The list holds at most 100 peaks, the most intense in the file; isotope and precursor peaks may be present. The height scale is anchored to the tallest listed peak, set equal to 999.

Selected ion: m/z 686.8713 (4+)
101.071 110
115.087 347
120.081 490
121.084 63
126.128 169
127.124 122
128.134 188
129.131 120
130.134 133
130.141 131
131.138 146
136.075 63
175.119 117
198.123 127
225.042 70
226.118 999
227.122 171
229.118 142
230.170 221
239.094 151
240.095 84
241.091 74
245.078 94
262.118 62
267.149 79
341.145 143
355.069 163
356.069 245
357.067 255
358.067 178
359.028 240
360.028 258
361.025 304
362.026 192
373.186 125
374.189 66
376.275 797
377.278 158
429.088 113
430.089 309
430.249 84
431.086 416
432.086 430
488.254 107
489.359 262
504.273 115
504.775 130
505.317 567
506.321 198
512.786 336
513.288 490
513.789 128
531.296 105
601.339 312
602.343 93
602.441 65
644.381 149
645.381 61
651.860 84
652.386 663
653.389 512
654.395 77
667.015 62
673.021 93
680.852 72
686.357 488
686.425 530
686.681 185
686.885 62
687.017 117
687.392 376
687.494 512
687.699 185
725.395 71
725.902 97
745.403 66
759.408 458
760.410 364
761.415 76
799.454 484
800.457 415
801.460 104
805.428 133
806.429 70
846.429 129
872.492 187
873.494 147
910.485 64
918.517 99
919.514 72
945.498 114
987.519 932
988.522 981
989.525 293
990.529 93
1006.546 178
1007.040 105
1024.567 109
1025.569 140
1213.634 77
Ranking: {"[TMT6plex]-AVGTC[Carbamidomethyl]QVPNEEANTALEEILK[TMT6plex]": "90%"}
Modified residues: a TMT 6/10/11-plex tag on the N-terminus, carbamidomethylation on C5 and a TMT 6/10/11-plex tag on K21
Molecular formula: C112[13C]8H200N28[15N]2O40S
Calculated mass: 2743.4468 Da
Mass error: +3.4 ppm
Intensity explained: 13%
Bonds covered: 5 of 20
Protein match: Exopolyphosphatase (DQK91_06970, A0A6P1ZKI2)
Residues: 279-299
Taxon: Oceanidesulfovibrio marinus
Neutral mass: 2743.456 Da
Assignments:
101.071 → immonium Q
126.128 → reporter
127.124 → reporter
128.134 → reporter
129.131 → reporter
130.134 → reporter
130.141 → reporter
131.138 → reporter
230.170 → whole tag
376.275 → y1
377.278 → y1 M+1
489.359 → y2
602.441 → y3
846.429 → b6
945.498 → b7

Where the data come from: Sample: Oceanidesulfovibrio marinus. The sample: run type: fraction series; strain: CS1; material: cells. Digestion was done with trypsin. Measured on Q Exactive Plus (HCD).